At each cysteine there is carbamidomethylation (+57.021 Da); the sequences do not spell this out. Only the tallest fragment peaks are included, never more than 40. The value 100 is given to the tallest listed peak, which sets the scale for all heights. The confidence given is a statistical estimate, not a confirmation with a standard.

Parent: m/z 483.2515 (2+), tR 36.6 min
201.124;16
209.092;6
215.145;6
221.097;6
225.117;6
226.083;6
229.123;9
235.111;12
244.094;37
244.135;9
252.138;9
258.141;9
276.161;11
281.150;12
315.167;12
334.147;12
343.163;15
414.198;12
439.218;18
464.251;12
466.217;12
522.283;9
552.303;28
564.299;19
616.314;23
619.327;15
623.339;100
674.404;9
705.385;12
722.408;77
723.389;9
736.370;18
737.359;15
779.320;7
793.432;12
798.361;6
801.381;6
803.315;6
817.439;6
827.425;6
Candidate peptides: {"ENVAYLEK": "probable, 95%"}
Mods: none
Molecular formula: C43H68N10O15
Explained intensity: 48%
Neutral mass: 964.488 Da
Peak identities: y4 552.303, y5 623.339, y6 722.408, b2 244.094, b3 343.163, b4 414.198, y6-NH3 705.385, b2-H2O 226.083, b7-H2O 801.381, a3 315.167

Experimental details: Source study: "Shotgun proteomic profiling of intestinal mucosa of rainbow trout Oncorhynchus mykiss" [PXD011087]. In terms of species, the sample is from Oncorhynchus mykiss. Experimental condition: material: posterior intestinal mucosa; treatment: Yersinia ruckeri biotype 2 (A7959-11) bath exposure; time: 3 days post exposure; extract: FASP tryptic digest. The peptides result from digestion with trypsin. Instrument: TripleTOF 5600.